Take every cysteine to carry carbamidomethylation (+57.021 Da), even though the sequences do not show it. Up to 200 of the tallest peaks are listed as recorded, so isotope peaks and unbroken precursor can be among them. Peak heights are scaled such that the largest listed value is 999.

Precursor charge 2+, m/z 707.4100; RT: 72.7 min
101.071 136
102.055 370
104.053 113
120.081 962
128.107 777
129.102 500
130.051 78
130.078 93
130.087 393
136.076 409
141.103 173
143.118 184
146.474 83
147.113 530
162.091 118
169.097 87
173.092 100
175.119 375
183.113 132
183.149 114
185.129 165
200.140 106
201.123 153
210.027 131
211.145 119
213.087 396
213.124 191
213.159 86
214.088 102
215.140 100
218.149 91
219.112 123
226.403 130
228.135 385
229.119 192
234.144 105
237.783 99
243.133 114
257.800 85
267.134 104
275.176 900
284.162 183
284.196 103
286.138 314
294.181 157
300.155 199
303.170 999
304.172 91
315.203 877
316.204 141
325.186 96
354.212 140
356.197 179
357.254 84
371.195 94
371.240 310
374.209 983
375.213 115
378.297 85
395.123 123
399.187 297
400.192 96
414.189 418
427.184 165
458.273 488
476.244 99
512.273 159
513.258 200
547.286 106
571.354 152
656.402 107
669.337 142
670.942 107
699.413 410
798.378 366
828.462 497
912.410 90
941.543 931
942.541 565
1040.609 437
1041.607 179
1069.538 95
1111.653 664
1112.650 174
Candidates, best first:
1) (ac)-LFAVLEQLSPVR (almost certain, 99%)
Chemical formula: C66H108N16O18
Mass error: +1.9 ppm
Share of listed intensity explained: 55%
Protein's organism: Homo sapiens
Precursor neutral mass: 1412.805 Da
Matched peaks: y1+ +R 175.12, y3+ +PV 371.24, y4+ +S 458.27, y5+ +L 571.35, y6+ +Q 699.41, y7+ +E 828.46, y8+ +L 941.54, y9+ +V 1040.61, y10+ +A 1111.65, b2+ +(ac)-LF 303.17, b3+ +A 374.21, y3-NH3+ 354.21, b3-H2O+ 356.20, a1+ 128.11, a2+ 275.18, internal-LS-H2O 183.11, internal-LS 201.12, internal-VL 213.16, internal-LE-CO 215.14, internal-FA 219.11, internal-LE 243.13, internal-SPV 284.16, internal-AVL 284.20, internal-LEQ 371.20, imm Q 101.07, imm E 102.06, imm F 120.08, b2+ isotope 304.17, b3+ isotope 375.21, y8+ isotope 942.54, y9+ isotope 1041.61, y10+ isotope 1112.65

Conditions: Source organism: Homo sapiens. Recorded for this sample: material: ejaculated spermatozoa. Proteolysis: trypsin. Fragmented by HCD.